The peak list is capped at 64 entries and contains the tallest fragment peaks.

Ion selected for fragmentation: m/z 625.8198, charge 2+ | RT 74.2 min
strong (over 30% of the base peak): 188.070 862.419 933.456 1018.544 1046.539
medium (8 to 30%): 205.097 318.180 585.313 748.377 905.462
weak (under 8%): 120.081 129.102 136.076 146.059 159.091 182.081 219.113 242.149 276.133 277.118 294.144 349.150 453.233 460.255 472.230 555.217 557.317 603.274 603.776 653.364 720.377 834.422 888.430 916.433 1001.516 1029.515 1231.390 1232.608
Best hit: REWLYNALW (99%)
Modified residues: none | Molecular formula: C61H83N15O14 | Monoisotopic mass: 1249.6244 Da | Intensity explained: 83% | From protein: Hyaluronan synthase 1 (HAS1, Q92839) | Neutral mass: 1249.625 Da
Ions assigned: y1 at 205.097 | y2 at 318.180 | b3 at 472.230 | b4 at 585.313 | b5 at 748.377 | b6 at 862.419 | b7 at 933.456 | b8 at 1046.539 | b7-NH3 at 916.433 | b8-NH3 at 1029.515 | a4 at 557.317 | a5 at 720.377 | a6 at 834.422 | a7 at 905.462 | a8 at 1018.544 | YNA internal at 349.150 | immonium Y at 136.076 | immonium W at 159.091

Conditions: Sample: Homo sapiens. Recorded for this sample: strain: C8166; material: T cell line cells; treatment: uninfected; extract: HLA class I-bound peptides (W6/32 immunoprecipitation). Undigested sample; no protease applied. Which instrument? Orbitrap Fusion Lumos.